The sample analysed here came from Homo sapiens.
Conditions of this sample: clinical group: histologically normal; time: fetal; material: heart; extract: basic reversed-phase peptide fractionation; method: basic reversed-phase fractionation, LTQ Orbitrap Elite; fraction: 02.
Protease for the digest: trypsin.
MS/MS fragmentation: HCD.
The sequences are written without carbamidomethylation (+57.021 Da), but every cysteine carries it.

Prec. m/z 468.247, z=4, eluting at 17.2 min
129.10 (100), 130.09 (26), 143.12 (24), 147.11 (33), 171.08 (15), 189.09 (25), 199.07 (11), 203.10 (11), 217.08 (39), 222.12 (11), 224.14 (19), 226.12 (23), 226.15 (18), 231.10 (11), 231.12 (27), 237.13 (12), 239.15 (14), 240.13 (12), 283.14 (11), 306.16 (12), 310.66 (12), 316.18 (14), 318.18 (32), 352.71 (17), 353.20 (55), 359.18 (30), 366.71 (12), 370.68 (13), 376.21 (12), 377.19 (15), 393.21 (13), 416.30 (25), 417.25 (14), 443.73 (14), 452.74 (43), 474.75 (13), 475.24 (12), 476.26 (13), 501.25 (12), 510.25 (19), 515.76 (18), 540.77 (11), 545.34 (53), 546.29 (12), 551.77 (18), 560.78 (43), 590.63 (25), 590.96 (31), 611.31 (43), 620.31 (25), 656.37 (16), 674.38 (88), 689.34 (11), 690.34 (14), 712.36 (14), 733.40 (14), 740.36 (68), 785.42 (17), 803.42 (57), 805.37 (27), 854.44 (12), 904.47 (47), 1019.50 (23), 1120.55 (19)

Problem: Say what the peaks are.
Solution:
mz,ion
147.11,y1 +K
416.30,y3 +RI
545.34,y4 +E
674.38,y5 +E
803.42,y6 +E
904.47,y7 +T
452.74,y7^2+
1019.50,y8 +D
510.25,y8^2+
1120.55,y9 +T
560.78,y9^2+
689.34,y12^2+ +SGI
129.10,y1-18
130.09,y1-17
656.37,y5-18
785.42,y6-18
393.21,y6-18^2+
443.73,y7-18^2+
501.25,y8-18^2+
551.77,y9-18^2+
239.15,b2-18
240.13,b2-17
376.21,b3-18
377.19,b3-17
476.26,b4-17
620.31,b6-17
310.66,b6-17^2+
733.40,b7-17
366.71,b7-18^2+
474.75,b9-18^2+
475.24,b9-17^2+
189.09,int. TD-28
199.07,int. TD-18
203.10,int. TE-28
217.08,int. TD
231.10,int. TE
237.13,int. HV

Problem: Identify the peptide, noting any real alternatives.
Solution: QKHVSGITDTEEERIK 0.99

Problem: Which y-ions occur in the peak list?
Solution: y1, y3, y4, y5, y6, y7, y8, y9 and y12.

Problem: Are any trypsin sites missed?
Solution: 2 in total, after K2 and R14.

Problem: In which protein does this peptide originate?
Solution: Myomesin-1 (MYOM1, P52179), residues 145 to 160.

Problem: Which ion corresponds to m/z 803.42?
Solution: m/z: 803.42 | Ion: y6 | Description: the last 6 residues (EEERIK), charge 1+